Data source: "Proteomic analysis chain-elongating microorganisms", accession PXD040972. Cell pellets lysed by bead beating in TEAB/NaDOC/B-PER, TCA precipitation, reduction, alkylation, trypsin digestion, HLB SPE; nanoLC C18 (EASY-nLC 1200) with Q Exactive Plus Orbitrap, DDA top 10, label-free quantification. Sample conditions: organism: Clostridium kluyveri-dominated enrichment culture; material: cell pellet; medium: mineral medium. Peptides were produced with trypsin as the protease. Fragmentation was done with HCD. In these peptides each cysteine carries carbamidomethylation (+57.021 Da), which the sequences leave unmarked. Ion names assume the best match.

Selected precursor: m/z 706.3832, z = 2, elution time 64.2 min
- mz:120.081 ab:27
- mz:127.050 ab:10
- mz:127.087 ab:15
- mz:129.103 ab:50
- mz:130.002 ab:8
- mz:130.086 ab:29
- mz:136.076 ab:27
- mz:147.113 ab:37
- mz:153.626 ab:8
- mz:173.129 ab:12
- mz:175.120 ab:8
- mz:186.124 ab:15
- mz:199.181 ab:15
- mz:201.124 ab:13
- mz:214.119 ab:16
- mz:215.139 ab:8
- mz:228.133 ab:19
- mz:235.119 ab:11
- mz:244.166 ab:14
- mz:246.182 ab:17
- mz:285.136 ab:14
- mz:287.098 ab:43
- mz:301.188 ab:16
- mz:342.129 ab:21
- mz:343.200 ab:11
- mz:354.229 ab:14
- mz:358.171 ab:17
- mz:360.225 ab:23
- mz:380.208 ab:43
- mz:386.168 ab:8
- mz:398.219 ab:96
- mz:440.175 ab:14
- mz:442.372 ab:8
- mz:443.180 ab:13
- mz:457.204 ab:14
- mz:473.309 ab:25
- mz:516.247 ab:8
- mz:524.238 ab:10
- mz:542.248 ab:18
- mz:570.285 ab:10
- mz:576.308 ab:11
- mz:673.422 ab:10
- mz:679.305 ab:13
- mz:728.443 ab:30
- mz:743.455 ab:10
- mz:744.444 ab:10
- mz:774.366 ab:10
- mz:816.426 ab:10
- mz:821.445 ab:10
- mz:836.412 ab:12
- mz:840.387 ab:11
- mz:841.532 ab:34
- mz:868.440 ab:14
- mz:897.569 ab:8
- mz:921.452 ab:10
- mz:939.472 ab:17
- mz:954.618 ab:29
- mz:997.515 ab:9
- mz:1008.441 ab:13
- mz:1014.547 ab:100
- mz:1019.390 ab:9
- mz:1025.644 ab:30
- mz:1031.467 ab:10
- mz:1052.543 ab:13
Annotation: y1 at 147.11, y2 at 246.18, y3 at 360.23, y4 at 473.31, y6 at 673.42, y9 at 1014.55, y10^2 at 576.31, b3 at 398.22, b7 at 840.39, b9 at 1052.54, y1-H2O at 129.10, y1-NH3 at 130.09, y3-NH3 at 343.20, y9-NH3 at 997.52, b3-H2O at 380.21, b8-H2O at 921.45, PED internal at 342.13, PEDT internal at 443.18, PEDTV internal at 542.25, immonium F at 120.08
Likeliest peptide: LFHPEDTVINVK
Estimated confidence: 99%
Other contenders: -
PTMs: none | Chemical formula: C65H102N16O19 | Calculated monoisotopic mass: 1410.7507 Da | Precursor error: +0.8 ppm | Share of listed intensity explained: 47% | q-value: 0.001 | Measured neutral mass: 1410.752 Da | Order not shown by the fragments: L1-F2, P4-D6